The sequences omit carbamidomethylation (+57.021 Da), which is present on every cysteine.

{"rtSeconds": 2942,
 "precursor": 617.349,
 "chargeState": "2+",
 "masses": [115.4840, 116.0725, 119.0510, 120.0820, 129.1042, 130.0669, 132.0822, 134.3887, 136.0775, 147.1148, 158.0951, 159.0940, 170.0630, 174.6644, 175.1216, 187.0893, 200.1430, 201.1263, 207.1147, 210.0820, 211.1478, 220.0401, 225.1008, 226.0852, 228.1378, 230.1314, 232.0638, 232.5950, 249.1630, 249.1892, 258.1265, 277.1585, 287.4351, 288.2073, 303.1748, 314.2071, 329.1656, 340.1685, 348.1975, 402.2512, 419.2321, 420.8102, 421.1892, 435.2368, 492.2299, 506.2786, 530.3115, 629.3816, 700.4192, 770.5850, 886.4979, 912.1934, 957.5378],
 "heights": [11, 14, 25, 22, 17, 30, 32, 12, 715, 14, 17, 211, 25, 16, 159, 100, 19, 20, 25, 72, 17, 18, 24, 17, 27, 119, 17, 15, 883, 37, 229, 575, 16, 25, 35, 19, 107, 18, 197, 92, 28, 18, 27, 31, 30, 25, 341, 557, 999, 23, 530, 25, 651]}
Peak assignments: [(175.1216, "y1 +R"), (288.2073, "y2 +I"), (402.2512, "y3 +N"), (530.3115, "y4 +Q"), (629.3816, "y5 +V"), (700.4192, "y6 +A"), (886.4979, "y7 +W"), (957.5378, "y8 +A"), (277.1585, "b2 +LY"), (348.1975, "b3 +A"), (158.0951, "y1-NH3"), (435.2368, "y7-NH3²⁺"), (249.1630, "a2"), (200.1430, "VQ-CO internal"), (228.1378, "VQ internal"), (230.1314, "AW-CO internal"), (258.1265, "AW internal"), (329.1656, "AWA internal"), (421.1892, "YAW internal"), (492.2299, "YAWA internal"), (136.0775, "imm(Y)"), (159.0940, "imm(W)")]
Best hit: LYAWAVQNIR 90%
Modified residues: none
Monoisotopic mass: 1232.6666 Da
Explained intensity: 89%
Precursor neutral mass: 1232.683 Da

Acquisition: Organism of origin: Homo sapiens. Fragmentation used: HCD.